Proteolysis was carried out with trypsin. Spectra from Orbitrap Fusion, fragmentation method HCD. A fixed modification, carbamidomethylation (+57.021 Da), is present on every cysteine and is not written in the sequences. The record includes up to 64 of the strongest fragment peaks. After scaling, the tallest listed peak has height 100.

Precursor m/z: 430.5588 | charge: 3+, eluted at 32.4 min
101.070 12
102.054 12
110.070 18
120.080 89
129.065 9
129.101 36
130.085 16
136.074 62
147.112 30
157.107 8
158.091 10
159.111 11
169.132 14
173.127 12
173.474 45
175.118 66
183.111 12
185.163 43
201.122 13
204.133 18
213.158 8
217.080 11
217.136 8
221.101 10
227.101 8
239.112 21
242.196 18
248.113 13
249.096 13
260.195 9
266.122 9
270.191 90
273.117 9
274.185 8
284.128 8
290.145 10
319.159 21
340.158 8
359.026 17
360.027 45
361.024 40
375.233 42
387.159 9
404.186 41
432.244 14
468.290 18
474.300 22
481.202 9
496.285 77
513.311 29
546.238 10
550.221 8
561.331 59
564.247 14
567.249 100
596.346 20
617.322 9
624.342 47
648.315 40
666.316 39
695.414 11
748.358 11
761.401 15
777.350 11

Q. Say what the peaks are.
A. y(1) +R at 175.12; y(2) +D at 290.15; y(3) +N at 404.19; y(4) +Y at 567.25; y(4)²⁺ at 284.13; y(5) +V at 666.32; b(2) +RL at 270.19; b(4) +PE at 496.29; b(5) +Q at 624.34; y(1)-H2O at 157.11; y(1)-NH3 at 158.09; y(2)-NH3 at 273.12; y(3)-NH3 at 387.16; y(4)-NH3 at 550.22; y(6)-NH3 at 777.35; a(2) at 242.20; a(4) at 468.29; a(5) at 596.35; internal PE at 227.10; immonium Q at 101.07; immonium E at 102.05; immonium Y at 136.07

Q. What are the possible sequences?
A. RLPEQVYNDR
Match confidence: 99%
Runners-up: n/a

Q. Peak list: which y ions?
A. y1, y2, y3, y4 and y5.